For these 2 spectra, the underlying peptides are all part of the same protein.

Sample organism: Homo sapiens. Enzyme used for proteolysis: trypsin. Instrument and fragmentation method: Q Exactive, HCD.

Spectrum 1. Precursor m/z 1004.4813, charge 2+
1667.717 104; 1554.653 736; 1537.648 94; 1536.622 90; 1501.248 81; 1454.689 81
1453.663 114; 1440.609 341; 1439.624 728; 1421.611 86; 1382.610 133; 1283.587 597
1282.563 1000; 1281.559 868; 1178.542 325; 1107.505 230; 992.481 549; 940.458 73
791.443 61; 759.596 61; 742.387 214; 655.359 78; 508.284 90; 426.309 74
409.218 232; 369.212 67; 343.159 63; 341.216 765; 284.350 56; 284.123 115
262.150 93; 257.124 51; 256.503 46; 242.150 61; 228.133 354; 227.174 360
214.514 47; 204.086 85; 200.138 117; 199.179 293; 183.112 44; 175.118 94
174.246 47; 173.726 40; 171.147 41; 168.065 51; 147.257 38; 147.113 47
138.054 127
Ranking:
- LLNLDGTCADSYSFVFSR [0.99]
Assignments: 175.118: y1, 199.179: a2, 200.138: int(LN-CO), 227.174: b2, 228.133: int(LN), 262.150: y2, 341.216: b3, 343.159: int(NLD), 409.218: y3, 508.284: y4, 655.359: y5, 742.387: y6, 992.481: y8, 1107.505: y9, 1178.542: y10, 1281.559: y11, 1282.563: y11 isotope, 1382.610: y12, 1421.611: y13-H2O, 1439.624: y13, 1536.622: y14-H2O, 1554.653: y14, 1667.717: y15

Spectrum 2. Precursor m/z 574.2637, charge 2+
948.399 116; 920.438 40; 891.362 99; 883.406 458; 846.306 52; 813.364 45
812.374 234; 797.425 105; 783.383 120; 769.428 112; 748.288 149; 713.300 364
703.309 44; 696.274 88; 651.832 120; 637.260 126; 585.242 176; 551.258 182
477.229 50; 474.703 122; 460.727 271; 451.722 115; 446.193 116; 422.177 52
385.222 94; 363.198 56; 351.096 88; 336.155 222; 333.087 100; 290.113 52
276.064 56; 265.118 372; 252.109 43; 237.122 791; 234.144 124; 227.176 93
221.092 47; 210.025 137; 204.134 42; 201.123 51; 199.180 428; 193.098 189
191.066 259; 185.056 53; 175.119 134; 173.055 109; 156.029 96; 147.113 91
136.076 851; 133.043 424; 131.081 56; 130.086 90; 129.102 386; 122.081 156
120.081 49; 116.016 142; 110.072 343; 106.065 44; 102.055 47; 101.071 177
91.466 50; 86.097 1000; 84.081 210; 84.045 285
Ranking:
- TYAVQYSC(cam)R [0.99]
Assignments: 84.045: imm Q-NH3, 101.071: imm Q, 133.043: imm C(cam), 136.076: imm Y, 175.119: y1, 237.122: a2, 265.118: b2, 336.155: b3, 422.177: y3, 585.242: y4, 696.274: y5-NH3, 713.300: y5, 812.374: y6, 813.364: b7, 883.406: y7

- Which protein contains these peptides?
  Retinol-binding protein 4 (RBP4, P02753).

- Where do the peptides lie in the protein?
  TYAVQYSCR (131-139), LLNLDGTCADSYSFVFSR (140-157).

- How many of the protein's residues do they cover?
  27 of the 201 residues, or 13%.